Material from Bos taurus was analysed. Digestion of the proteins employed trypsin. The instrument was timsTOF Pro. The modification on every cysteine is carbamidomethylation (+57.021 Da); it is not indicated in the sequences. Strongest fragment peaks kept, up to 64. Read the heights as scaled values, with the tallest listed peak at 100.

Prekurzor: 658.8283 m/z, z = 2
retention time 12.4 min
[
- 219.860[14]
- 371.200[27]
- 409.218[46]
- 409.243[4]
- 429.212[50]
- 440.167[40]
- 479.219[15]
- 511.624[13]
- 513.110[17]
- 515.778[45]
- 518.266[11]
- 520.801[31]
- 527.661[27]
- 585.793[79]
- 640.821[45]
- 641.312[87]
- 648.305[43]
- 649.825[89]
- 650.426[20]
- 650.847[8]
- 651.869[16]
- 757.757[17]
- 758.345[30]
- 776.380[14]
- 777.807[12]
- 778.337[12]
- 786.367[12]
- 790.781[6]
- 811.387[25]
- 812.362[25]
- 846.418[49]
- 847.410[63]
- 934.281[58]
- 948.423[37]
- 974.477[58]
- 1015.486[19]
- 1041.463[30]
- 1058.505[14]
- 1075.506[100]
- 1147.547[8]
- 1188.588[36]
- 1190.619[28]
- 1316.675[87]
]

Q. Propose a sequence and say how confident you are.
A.
* QLTQAQEFSHK	near certain

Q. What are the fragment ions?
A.
- 1075.506: y9
- 649.825: parent-H2O²⁺
- 585.793: y10-H2O²⁺
- 1188.588: y10
- 758.345: y6-NH3
- 371.200: y3
- 479.219: y8-NH3²⁺
- 518.266: y4

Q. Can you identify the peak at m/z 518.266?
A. m/z 518.266, ion y4, the last 4 residues (FSHK), charge 1+.

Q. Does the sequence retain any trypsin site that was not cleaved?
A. None present.

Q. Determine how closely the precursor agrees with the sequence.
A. With a calculated m/z of 658.8333, the error comes to -7.6 ppm.

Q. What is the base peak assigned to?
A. At m/z 1075.506 the ion is y9, which denotes the last 9 residues (TQAQEFSHK), charge 1+.